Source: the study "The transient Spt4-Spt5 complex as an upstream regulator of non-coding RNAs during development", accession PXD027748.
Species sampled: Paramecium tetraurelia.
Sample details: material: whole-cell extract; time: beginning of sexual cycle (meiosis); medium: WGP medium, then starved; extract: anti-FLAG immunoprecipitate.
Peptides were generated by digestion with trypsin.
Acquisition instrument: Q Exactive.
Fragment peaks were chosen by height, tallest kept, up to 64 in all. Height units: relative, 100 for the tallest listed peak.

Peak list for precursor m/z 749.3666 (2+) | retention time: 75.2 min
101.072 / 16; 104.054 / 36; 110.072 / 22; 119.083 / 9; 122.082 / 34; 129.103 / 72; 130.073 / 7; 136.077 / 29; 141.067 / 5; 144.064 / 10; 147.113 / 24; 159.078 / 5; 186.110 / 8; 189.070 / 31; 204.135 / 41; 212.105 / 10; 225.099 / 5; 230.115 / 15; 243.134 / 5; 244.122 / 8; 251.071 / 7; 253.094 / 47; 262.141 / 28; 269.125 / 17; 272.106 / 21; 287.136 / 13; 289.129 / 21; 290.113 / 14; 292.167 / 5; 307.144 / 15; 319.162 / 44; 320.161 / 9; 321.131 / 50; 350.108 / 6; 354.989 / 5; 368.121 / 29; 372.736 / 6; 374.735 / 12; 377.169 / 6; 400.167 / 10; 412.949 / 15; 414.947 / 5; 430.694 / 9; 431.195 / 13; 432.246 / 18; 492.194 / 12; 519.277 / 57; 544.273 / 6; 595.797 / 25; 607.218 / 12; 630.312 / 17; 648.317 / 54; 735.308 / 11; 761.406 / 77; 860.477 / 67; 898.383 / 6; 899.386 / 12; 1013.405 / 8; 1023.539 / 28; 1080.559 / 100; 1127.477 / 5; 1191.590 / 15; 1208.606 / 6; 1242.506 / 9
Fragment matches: {"147.113": "y1 +K", "204.135": "y2 +G", "319.162": "y3 +D", "432.246": "y4 +I", "519.277": "y5 +S", "648.317": "y6 +E", "761.406": "y7 +I", "860.477": "y8 +V", "1023.539": "y9 +Y", "1080.559": "y10 +G", "189.070": "b2 +MG", "129.103": "y1-H2O", "630.312": "y6-H2O", "1191.590": "y11-NH3", "272.106": "b3-H2O", "400.167": "b4-H2O", "141.067": "int(GT-H2O)", "159.078": "int(GT)", "212.105": "int(TQ-H2O)", "230.115": "int(TQ)", "243.134": "int(IE)", "269.125": "int(GTQ-H2O)", "287.136": "int(GTQ)", "320.161": "int(GYV)", "101.072": "imm. Q", "104.054": "imm. M", "136.077": "imm. Y"}
Matches:
  MGTQGYVIESIDGK: 0.99
Precursor mass error: +0.4 ppm
Share of listed intensity explained: 62%
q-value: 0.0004
Order not shown by the fragments: M1-G2, T3-Q4